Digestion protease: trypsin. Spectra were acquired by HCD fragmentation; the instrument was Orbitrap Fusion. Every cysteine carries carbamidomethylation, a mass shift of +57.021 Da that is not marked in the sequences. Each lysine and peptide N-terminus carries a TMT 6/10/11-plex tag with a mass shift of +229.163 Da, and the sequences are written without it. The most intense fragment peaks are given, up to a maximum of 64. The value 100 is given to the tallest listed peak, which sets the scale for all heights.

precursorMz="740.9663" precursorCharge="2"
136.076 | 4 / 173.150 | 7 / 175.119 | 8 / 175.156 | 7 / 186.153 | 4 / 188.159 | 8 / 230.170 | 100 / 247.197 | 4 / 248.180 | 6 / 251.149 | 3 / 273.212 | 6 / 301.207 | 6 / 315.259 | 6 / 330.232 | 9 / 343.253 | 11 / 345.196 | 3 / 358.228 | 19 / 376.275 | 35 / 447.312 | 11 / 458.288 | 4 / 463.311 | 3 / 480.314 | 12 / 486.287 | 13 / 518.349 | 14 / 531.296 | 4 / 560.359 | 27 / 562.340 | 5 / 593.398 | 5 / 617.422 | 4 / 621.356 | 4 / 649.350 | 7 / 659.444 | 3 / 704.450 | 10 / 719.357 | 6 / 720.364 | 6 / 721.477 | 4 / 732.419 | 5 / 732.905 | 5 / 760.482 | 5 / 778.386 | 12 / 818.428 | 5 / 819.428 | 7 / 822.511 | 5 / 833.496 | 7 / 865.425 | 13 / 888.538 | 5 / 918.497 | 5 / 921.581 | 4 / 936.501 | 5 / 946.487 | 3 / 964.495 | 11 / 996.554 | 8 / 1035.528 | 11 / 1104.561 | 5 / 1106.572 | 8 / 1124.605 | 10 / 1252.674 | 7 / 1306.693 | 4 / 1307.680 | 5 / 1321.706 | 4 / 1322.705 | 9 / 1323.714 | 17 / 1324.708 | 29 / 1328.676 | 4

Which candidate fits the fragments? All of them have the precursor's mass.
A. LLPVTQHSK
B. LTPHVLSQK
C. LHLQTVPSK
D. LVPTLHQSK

Choice C (LHLQTVPSK). b and y ions matched to peaks: 3 for A, 3 for B, 10 for C and 3 for D.

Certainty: 99%
Annotated peaks:
230.17	cleaved tag
315.26	a1
343.25	b1
376.28	y1
463.31	y2
480.31	b2
560.36	y3
593.40	b3
760.48	y5
822.51	b5
888.54	y6
921.58	b6